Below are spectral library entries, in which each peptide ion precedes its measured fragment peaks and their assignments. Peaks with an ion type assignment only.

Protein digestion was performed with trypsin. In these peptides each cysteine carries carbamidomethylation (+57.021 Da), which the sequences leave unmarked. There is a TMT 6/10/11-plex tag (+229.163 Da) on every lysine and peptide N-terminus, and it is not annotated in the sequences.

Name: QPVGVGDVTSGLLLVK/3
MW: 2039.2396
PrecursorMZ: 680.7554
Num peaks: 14
230.17 95 whole tag
329.14 5 int GVGD
330.23 5 a1
358.23 28 b1
376.27 100 y1
475.34 85 y2
554.35 21 b3
588.43 51 y3
611.37 23 b4
701.51 19 y4
710.44 21 b5
882.49 53 b7
981.55 11 b8
1226.65 8 b11
Posterior probability: 99%

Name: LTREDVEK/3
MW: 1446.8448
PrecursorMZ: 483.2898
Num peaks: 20
112.09 9 imm. R-NH3
230.17 100 whole tag
300.70 14 b3 2+
315.26 8 a1
343.25 19 b1
365.23 15 b4 2+
376.28 82 y1
422.74 96 b5 2+
444.30 12 b2
487.31 16 y2-H2O
505.32 55 y2
536.79 7 b7 2+
537.30 7 b7 2+ 13C
583.38 18 b3-NH3
604.39 49 y3
712.42 8 b4-NH3
719.41 10 y4
827.44 34 b5-NH3
844.47 7 b5
848.45 7 y5
Posterior probability: 99%

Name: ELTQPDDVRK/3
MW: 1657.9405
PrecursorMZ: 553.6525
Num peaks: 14
112.09 7 imm. R-NH3
230.17 100 whole tag
316.23 87 y3 2+
331.22 6 a1
359.21 17 b1
364.73 8 y4-H2O 2+
373.74 10 y4 2+
376.28 57 y1
472.30 10 b2
515.35 8 y2-NH3
573.34 9 b3
631.45 5 y3
701.40 13 b4
1028.51 8 b7
Posterior probability: 99%

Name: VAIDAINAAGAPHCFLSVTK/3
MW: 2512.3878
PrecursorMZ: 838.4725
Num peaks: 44
110.07 28 imm. H
158.09 5 int NA-CO
169.10 7 int AP
186.09 7 int NA
200.10 5 int AAG
207.12 38 int PH-CO
228.13 8 int IN
230.17 73 whole tag
235.12 92 int PH
280.11 6 int CF-CO
298.10 14 int HC
300.15 5 int AID
301.24 18 a1
308.11 7 int CF
329.24 32 b1
376.28 50 y1
395.15 19 int PHC
400.28 36 b2
421.19 5 int CFL
477.32 68 y2
513.36 21 b3
542.22 10 int PHCF
576.39 34 y3
610.84 12 y8 2+
628.39 84 b4
655.30 8 int PHCFL
659.36 10 y9 2+
663.42 81 y4
699.42 100 b5
715.90 9 b13 2+
776.51 45 y5
784.51 9 a6
795.91 8 b14 2+
812.51 59 b6
923.57 43 y6
926.55 31 b7
997.59 25 b8
1068.62 18 b9
1083.60 43 y7
1125.64 27 b10
1168.68 5 a11
1196.68 30 b11
1220.67 10 y8
1317.72 17 y9
Posterior probability: 99%